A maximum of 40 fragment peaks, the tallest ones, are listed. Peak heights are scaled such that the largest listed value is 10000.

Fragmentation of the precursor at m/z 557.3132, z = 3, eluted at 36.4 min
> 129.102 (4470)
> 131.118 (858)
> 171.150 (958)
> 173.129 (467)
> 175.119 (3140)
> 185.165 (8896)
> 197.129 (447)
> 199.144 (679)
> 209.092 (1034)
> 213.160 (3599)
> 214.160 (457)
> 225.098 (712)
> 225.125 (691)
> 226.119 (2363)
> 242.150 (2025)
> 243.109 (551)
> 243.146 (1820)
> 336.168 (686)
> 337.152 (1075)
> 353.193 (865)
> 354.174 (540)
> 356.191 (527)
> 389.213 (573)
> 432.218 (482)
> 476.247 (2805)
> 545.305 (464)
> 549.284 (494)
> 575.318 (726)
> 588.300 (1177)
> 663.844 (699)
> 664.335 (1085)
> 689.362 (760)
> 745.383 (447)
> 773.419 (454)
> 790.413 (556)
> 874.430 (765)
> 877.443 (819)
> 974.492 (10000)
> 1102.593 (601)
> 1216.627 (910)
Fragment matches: 175.119: y1; 185.165: a2; 213.160: b2; 242.150: int(IQ); 243.109: int(QN); 243.146: int(NK); 356.191: int(IQN); 389.213: y3; 476.247: y4; 575.318: y5; 663.844: y12-18(2+); 664.335: y12-17(2+); 689.362: y6; 790.413: y7; 877.443: y8; 974.492: y9; 1102.593: y10; 1216.627: y11
Peptide matches:
  LVIQNKPSTNVSVDR 99%
Precursor error: +1.1 ppm | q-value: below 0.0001 | Source protein: Uncharacterized protein (BN1205_083710, B9QE54) | Residues the ladder does not order: L1-V2, I3-Q4, V13-D14

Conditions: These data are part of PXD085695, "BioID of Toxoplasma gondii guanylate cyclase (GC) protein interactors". Sample from Toxoplasma gondii RH. Conditions of this sample: strain: RH; material: tachyzoites (purified from human foreskin fibroblasts); treatment: biotin 160 µM; time: 18 h; medium: D10 medium on human foreskin fibroblasts; extract: streptavidin pull-down of biotinylated proteins, on-bead trypsin digest. The proteins had been digested by trypsin. The spectra were recorded on Q Exactive.